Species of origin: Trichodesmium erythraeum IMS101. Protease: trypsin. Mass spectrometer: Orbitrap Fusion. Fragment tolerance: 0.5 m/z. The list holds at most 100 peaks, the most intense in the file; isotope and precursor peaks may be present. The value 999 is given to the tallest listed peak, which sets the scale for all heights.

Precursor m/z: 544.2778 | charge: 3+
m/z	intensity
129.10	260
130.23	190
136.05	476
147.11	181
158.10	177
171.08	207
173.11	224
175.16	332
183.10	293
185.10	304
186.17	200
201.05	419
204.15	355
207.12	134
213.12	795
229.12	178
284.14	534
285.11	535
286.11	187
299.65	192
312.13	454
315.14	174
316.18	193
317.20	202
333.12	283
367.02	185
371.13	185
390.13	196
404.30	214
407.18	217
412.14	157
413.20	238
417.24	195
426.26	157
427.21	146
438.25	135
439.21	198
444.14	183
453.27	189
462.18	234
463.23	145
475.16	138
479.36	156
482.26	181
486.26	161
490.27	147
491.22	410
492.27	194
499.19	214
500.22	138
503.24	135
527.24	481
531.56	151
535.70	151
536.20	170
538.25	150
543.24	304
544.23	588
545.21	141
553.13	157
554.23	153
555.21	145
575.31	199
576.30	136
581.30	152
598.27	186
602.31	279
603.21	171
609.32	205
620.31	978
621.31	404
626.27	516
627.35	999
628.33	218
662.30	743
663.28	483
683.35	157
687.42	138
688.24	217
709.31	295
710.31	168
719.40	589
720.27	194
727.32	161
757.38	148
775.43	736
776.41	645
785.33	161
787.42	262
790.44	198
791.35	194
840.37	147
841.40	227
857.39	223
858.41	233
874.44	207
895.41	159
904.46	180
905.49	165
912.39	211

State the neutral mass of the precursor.
Mass (neutral) 1629.812 Da, computed as (m/z − 1.00728) × 3.

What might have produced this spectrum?
* FHQNVTNAVESSLGK: confident, 99%

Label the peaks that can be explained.
y1 (147.11) | y2 (204.15) | y3 (317.20) | y4 (404.30) | y5 (491.22) | y6 (620.31) | y7 (719.40) | y8 (790.44) | y9 (904.46) | y10++ (503.24) | b2 (285.11) | b3 (413.20) | b3++ (207.12) | b4 (527.24) | b5 (626.27) | b6 (727.32) | b7 (841.40) | b8 (912.39) | y1-H2O (129.10) | y6-H2O (602.31) | b6-H2O (709.31) | y6 isotope (621.31) | y7 isotope (720.27)

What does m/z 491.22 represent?
Identity of m/z 491.22: y5 - the last 5 residues (SSLGK), charge 1+.

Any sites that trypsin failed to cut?
None present.

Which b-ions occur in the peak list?
b2, b3, b4, b5, b6, b7 and b8.

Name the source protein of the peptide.
MotA/TolQ/ExbB proton channel domain-containing protein (Tery_1706, Q114V3), residues 234 to 248.